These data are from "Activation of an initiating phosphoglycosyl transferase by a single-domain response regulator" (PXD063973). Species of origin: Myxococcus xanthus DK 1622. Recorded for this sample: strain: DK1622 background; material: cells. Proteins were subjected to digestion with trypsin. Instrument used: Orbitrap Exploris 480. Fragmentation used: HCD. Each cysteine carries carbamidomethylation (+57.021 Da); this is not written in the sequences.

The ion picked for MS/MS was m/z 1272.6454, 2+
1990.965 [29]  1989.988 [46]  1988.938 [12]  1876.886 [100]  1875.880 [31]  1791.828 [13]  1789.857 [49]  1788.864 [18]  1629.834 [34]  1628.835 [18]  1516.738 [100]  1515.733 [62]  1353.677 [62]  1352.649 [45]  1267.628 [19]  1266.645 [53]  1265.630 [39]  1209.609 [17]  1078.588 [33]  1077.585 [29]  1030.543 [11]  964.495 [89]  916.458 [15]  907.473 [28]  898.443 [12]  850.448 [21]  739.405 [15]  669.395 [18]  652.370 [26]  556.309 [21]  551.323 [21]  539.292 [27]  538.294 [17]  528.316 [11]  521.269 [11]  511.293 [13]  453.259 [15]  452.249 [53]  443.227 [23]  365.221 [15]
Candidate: LGANSLLSCIYSGMIGGPAMVSFAK
Reliability: probable
Mods: only the fixed ones
Molecular formula: C112H182N28O33S3
Calculated monoisotopic mass: 2543.2586 Da
Precursor error: +6.9 ppm
Explained intensity: 66%
Cleavages seen: 15 of 24
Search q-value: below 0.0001
Protein match: succinate dehydrogenase (sdhA, Q1D6J1)
Position in protein: 416-440
Organism: Myxococcus xanthus
Residues whose order the peaks leave open: L1-S5, G13-M14, P18-M20, F23-K25
Annotation:
mz,ion
365.221,y(3)+
443.227,b(5)+
452.249,y(4)+
528.316,a(6)+
538.294,b(6)-H2O+
539.292,b(6)-NH3+
551.323,y(5)+
556.309,b(6)+
652.370,b(7)-NH3+
669.395,b(7)+
739.405,b(8)-NH3+
850.448,y(8)+
898.443,b(9)-H2O+
907.473,y(9)+
916.458,b(9)+
964.495,y(10)+
1077.585,y(11)+
1078.588,y(11)+ M+1
1265.630,y(13)+
1352.649,y(14)+
1515.733,y(15)+
1516.738,y(15)+ M+1
1628.835,y(16)+
1629.834,y(16)+ M+1
1788.864,y(17)+
1875.880,y(18)+
1988.938,y(19)+